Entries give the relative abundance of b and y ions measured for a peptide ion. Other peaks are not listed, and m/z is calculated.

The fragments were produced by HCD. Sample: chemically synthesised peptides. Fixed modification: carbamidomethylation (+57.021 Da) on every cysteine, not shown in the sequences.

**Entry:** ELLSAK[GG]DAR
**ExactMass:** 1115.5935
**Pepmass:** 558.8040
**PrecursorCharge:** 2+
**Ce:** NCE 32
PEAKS
175.1190,"4" y(1)
243.1339,"32" b(2)
246.1561,"28" y(2)
337.6826,"3" y(5)++
356.2180,"3" b(3)
361.1830,"8" y(3)
381.1987,"10" y(6)++
437.7407,"12" y(7)++
494.2827,"1" y(8)++
514.2871,"1" b(5)
603.3209,"21" y(4)
674.3580,"29" y(5)
761.3900,"100" y(6)
874.4741,"54" y(7)

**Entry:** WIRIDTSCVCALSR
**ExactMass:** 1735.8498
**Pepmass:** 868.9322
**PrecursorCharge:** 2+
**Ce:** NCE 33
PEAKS
175.1190,"50" y(1)
262.1510,"12" y(2)
300.1707,"12" b(2)
375.2350,"8" y(3)
446.2722,"7" y(4)
456.2718,"32" b(3)
516.7502,"4" b(8)++
606.3028,"11" y(5)
646.2997,"7" b(10)++
681.8183,"5" b(11)++
684.3828,"96" b(5)
705.3712,"5" y(6)
719.3505,"15" y(12)++
738.3604,"4" b(12)++
775.8925,"6" y(13)++
785.4304,"4" b(6)
865.4019,"11" y(7)
872.4625,"7" b(7)
952.4339,"21" y(8)
1032.4932,"12" b(8)
1053.4816,"100" y(9)
1131.5615,"19" b(9)
1168.5085,"42" y(10)
1281.5925,"48" y(11)
1291.5922,"10" b(10)
1362.6293,"17" b(11)
1475.7134,"9" b(12)
1562.7454,"15" b(13)

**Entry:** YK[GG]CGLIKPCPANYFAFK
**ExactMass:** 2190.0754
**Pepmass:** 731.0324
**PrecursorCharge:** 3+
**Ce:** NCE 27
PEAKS
136.0744,"15" imm(Y)
147.1128,"9" y(1)
294.1812,"11" y(2)
365.2183,"5" y(3)
406.2085,"19" b(2)
479.2451,"2" y(8)++
512.2867,"4" y(4)
537.7919,"3" b(8)++
566.2391,"16" b(3)
607.7868,"29" y(10)++
617.8072,"5" b(9)++
623.2606,"1" b(4)
671.8343,"14" y(11)++
675.3501,"2" y(5)
701.8521,"2" b(11)++
728.3763,"7" y(12)++
736.3447,"11" b(5)
758.8736,"4" b(12)++
784.9183,"2" y(13)++
789.3930,"2" y(6)
813.4291,"22" y(14)++
840.4053,"5" b(13)++
849.4287,"21" b(6)
860.4301,"4" y(7)
893.4444,"100" y(15)++
913.9395,"3" b(14)++
949.4580,"5" b(15)++
957.4828,"33" y(8)
977.5237,"5" b(7)
1014.5133,"7" y(16)++
1117.5135,"6" y(9)
1214.5663,"36" y(10)
1342.6613,"4" y(11)

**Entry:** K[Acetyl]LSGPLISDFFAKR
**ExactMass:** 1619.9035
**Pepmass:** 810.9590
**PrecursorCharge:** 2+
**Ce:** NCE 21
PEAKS
175.1190,"19" y(1)
284.1969,"49" b(2)
371.2289,"28" b(3)
374.2510,"13" y(3)
428.2504,"15" b(4)
625.8482,"26" y(11)++
638.3872,"18" b(6)
668.3879,"31" y(5)
669.3643,"100" y(12)++
725.9062,"15" y(13)++
751.4713,"26" b(7)
783.4148,"13" y(6)
870.4468,"57" y(7)
953.5302,"15" b(9)
983.5309,"15" y(8)
1193.6677,"36" y(10)
1250.6892,"37" y(11)
1337.7212,"93" y(12)

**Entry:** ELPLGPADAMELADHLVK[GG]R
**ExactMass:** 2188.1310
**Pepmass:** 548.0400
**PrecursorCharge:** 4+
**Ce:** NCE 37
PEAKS
175.1190,"62" y(1)
243.1339,"33" b(2)
340.1867,"51" b(3)
383.7378,"50" y(5)++
417.2568,"36" y(2)
441.2512,"39" y(6)++
476.7698,"70" y(7)++
510.2922,"22" b(5)
516.3253,"68" y(3)
533.3118,"66" y(8)++
597.8331,"100" y(9)++
629.4093,"81" y(4)
663.3533,"47" y(10)++
672.3470,"18" b(18)+++
698.8719,"30" y(11)++
756.3854,"39" y(12)++
766.4683,"65" y(5)
868.9410,"21" y(15)++
881.4952,"47" y(6)
952.5323,"50" y(7)
1065.6163,"28" y(8)

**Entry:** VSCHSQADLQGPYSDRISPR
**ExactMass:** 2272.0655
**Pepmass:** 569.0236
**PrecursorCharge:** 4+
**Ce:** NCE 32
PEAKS
175.1190,"3" y(1)
187.1077,"3" b(2)
272.1717,"2" y(2)
314.6981,"7" y(5)++
359.2037,"1" y(3)
364.1928,"7" y(9)+++
385.6661,"1" b(7)++
415.7276,"6" y(7)++
443.1796,"11" b(8)++
472.2878,"1" y(4)
484.1973,"2" b(4)
497.2592,"10" y(8)++
499.7216,"3" b(9)++
545.7856,"29" y(9)++
571.2293,"2" b(5)
574.2964,"100" y(10)++
592.2617,"1" b(11)++
628.3889,"2" y(5)
638.3256,"51" y(11)++
642.9854,"6" y(17)+++
694.8677,"17" y(12)++
696.3290,"7" y(18)+++
725.3397,"13" y(19)+++
752.3812,"10" y(13)++
770.3250,"3" b(7)
787.8997,"7" y(14)++
851.9290,"3" y(15)++
885.3519,"26" b(8)
895.4450,"7" y(16)++
963.9745,"2" y(17)++
998.4360,"6" b(9)

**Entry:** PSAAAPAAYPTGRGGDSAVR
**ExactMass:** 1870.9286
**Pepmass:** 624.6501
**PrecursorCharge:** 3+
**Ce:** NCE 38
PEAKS
175.1190,"28" y(1)
185.0921,"21" b(2)
256.1292,"36" b(3)
274.1874,"2" y(2)
327.1663,"27" b(4)
345.2245,"1" y(3)
398.2034,"6" b(5)
432.2565,"47" y(4)
536.7783,"11" y(11)++
618.3100,"6" y(12)++
653.8286,"8" y(13)++
661.3264,"6" y(7)
689.3471,"9" y(14)++
737.8735,"100" y(15)++
773.3920,"28" y(16)++
800.3937,"2" b(9)
808.9106,"17" y(17)++
844.4291,"18" y(18)++
887.9452,"28" y(19)++
1055.5156,"27" b(12)
1072.5494,"2" y(11)

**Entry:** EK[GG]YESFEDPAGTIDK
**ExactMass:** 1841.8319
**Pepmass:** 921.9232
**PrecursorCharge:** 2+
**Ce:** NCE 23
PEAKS
147.1128,"7" y(1)
262.1397,"12" y(2)
372.1878,"40" b(2)
375.2238,"12" y(3)
476.2715,"4" y(4)
533.2930,"14" y(5)
535.2511,"28" b(3)
604.3301,"4" y(6)
664.2937,"18" b(4)
701.3828,"100" y(7)
751.3257,"9" b(5)
816.4098,"32" y(8)
857.4020,"14" y(14)++
898.3941,"10" b(6)
945.4524,"33" y(9)
1027.4368,"12" b(7)
1092.5208,"35" y(10)
1142.4636,"38" b(8)
1179.5529,"62" y(11)
1308.5955,"44" y(12)
1310.5536,"7" b(10)
1367.5750,"2" b(11)
1468.6227,"3" b(12)
1471.6587,"67" y(13)
1581.7068,"3" b(13)
1696.7336,"3" b(14)

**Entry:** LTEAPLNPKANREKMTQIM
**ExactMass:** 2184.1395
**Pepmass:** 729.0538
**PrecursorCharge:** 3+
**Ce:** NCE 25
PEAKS
150.0583,"3" y(1)
215.1390,"29" b(2)
263.1424,"4" y(2)
344.1816,"9" b(3)
415.2187,"12" b(4)
723.8814,"8" y(12)++
780.9029,"4" y(13)++
837.4449,"3" y(14)++
847.4564,"5" b(15)++
885.9713,"100" y(15)++
921.4899,"36" y(16)++
962.0095,"13" b(17)++
986.0112,"69" y(17)++
1018.5515,"3" b(18)++
1036.5278,"19" y(8)
1446.7556,"1" y(12)

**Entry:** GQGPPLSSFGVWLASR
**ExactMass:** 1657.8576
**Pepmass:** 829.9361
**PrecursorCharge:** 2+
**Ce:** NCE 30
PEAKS
175.1190,"14" y(1)
186.0873,"7" b(2)
243.1088,"9" b(3)
262.1510,"7" y(2)
333.1881,"12" y(3)
340.1616,"3" b(4)
446.2722,"11" y(4)
550.2984,"7" b(6)
632.3515,"21" y(5)
660.3589,"7" y(12)++
708.8853,"100" y(13)++
731.4199,"3" y(6)
737.3961,"17" y(14)++
788.4413,"19" y(7)
935.5098,"17" y(8)
1022.5418,"29" y(9)
1027.5208,"1" b(11)
1109.5739,"54" y(10)
1222.6578,"10" y(11)
1319.7107,"44" y(12)
1416.7634,"7" y(13)
1473.7849,"10" y(14)

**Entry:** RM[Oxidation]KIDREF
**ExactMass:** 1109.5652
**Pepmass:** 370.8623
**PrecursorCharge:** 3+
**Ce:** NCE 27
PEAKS
166.0863,"7" y(1)
216.6230,"3" b(3)++
273.1650,"6" b(4)++
304.1438,"5" b(2)
330.6785,"2" b(5)++
340.1741,"5" y(5)++
404.2216,"2" y(6)++
408.7291,"2" b(6)++
432.2387,"21" b(3)
451.2299,"19" y(3)
473.2504,"3" b(7)++
566.2569,"100" y(4)
660.3497,"1" b(5)
679.3409,"26" y(5)
807.4359,"2" y(6)

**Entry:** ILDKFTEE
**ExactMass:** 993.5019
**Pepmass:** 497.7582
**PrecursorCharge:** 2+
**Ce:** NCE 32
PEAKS
148.0604,"34" y(1)
227.1754,"25" b(2)
277.1030,"7" y(2)
342.2024,"4" b(3)
378.1507,"12" y(3)
470.2973,"5" b(4)
525.2191,"14" y(4)
617.3657,"5" b(5)
653.3141,"21" y(5)
768.3410,"100" y(6)
847.4560,"6" b(7)
881.4251,"67" y(7)